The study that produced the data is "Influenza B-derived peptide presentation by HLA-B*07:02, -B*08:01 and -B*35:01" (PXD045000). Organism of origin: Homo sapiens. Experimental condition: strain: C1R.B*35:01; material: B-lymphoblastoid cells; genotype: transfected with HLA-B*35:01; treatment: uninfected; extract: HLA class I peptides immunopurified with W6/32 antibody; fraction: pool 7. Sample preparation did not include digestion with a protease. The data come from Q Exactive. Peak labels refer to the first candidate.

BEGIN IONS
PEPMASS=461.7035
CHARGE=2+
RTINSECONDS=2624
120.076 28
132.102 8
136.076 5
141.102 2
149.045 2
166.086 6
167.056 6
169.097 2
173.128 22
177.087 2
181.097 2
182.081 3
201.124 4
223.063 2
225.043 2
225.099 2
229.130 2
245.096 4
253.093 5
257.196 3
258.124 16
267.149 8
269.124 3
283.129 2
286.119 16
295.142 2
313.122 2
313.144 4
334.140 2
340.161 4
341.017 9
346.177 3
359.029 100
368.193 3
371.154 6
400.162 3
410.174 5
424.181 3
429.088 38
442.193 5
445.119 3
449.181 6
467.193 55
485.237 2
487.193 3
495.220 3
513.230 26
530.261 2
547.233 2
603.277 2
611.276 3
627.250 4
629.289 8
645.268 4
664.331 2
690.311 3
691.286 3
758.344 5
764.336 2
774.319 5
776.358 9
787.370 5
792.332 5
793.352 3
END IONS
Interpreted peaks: {"166.09": "y(1) +F", "313.12": "y(2) +M[Oxidation]", "410.17": "y(3) +P", "169.10": "b(2) +AP", "442.19": "b(5) +SAD", "513.23": "b(6) +A", "346.18": "y(3)-CH4SO", "603.28": "y(6)-CH4SO", "690.31": "y(7)-CH4SO", "424.18": "b(5)-H2O", "495.22": "b(6)-H2O", "141.10": "a(2)", "485.24": "a(6)"}
Best hit: APSADAPM[Oxidation]F
Conf.: 0.90
PTMs: oxidation on M8; Molecular formula: C40H59N9O14S; Calculated monoisotopic mass: 921.3902 Da; Error: +2.4 ppm; Measured neutral mass: 921.392 Da
Looks chimeric with: FFDHSGTL, charge 2, m/z 462.22; its peaks: y(1) 132.10, b(2) 295.14, b(4) 547.23, y(6) 629.29, b(6) 691.29, y(7) 776.36, b(7) 792.33